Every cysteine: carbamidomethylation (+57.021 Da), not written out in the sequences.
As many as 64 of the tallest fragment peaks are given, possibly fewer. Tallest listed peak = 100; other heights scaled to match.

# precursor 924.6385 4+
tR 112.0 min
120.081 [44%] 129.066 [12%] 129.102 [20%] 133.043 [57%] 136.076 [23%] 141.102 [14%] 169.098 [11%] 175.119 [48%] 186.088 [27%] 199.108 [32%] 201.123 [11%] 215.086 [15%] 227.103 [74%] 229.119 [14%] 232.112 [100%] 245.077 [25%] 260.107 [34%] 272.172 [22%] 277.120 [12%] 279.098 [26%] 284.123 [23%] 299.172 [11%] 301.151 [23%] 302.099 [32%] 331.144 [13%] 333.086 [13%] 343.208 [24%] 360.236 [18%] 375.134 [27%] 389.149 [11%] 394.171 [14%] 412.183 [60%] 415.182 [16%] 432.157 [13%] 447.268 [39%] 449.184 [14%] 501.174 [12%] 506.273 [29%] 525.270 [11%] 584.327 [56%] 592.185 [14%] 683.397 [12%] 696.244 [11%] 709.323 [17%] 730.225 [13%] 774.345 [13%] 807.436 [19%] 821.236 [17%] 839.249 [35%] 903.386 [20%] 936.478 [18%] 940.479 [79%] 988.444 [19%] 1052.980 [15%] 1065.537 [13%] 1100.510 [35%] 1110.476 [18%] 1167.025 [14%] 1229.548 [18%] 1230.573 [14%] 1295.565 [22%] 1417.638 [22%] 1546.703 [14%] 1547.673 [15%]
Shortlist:
  CVDGCSCPEGQLLDEGLCVESTECPCVHSGKR 99%
Mods: only the fixed ones
Monoisotopic mass: 3694.5249 Da
Precursor mass error: +0.0 ppm
Bonds covered: 18 of 31
Protein: von Willebrand factor (VWF, P04275)
Position in protein: 325-356
Precursor neutral mass: 3694.525 Da
Assignments:
120.081 [44%](?) 129.066 [12%](?) 129.102 [20%](?) 133.043 [57%](a1) 136.076 [23%](?) 141.102 [14%](?) 169.098 [11%](?) 175.119 [48%](y1) 186.088 [27%](int. GQ) 199.108 [32%](int. PE-CO) 201.123 [11%](int. LD-CO) 215.086 [15%](?) 227.103 [74%](int. PE) 229.119 [14%](int. LD) 232.112 [100%](a2) 245.077 [25%](int. DE) 260.107 [34%](b2) 272.172 [22%](?) 277.120 [12%](?) 279.098 [26%](?) 284.123 [23%](int. PEG) 299.172 [11%](int. GQL) 301.151 [23%](?) 302.099 [32%](int. DEG) 331.144 [13%](int. GLC) 333.086 [13%](int. DGC) 343.208 [24%](y3-NH3) 360.236 [18%](y3) 375.134 [27%](b3) 389.149 [11%](int. CVE) 394.171 [14%](?) 412.183 [60%](int. PEGQ) 415.182 [16%](int. LDEG) 432.157 [13%](b4) 447.268 [39%](y4) 449.184 [14%](?) 501.174 [12%](?) 506.273 [29%](?) 525.270 [11%](int. PEGQL) 584.327 [56%](y5) 592.185 [14%](b5) 683.397 [12%](y6) 696.244 [11%](?) 709.323 [17%](y12^2) 730.225 [13%](?) 774.345 [13%](?) 807.436 [19%](?) 821.236 [17%](b7-H2O) 839.249 [35%](b7) 903.386 [20%](y15^2) 936.478 [18%](?) 940.479 [79%](y8) 988.444 [19%](y17^2) 1052.980 [15%](?) 1065.537 [13%](?) 1100.510 [35%](y9) 1110.476 [18%](y19^2) 1167.025 [14%](y20^2) 1229.548 [18%](y10) 1230.573 [14%](?) 1295.565 [22%](?) 1417.638 [22%](y12) 1546.703 [14%](?) 1547.673 [15%](?)

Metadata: The specimen is from Homo sapiens. Conditions of this sample: strain: primary human umbilical vein endothelial cells (HUVEC); material: cells; extract: nuclear protein fraction; treatment: untreated control; method: Q Exactive, data-dependent label-free. Proteins were cut into peptides with trypsin. Dissociation method: HCD.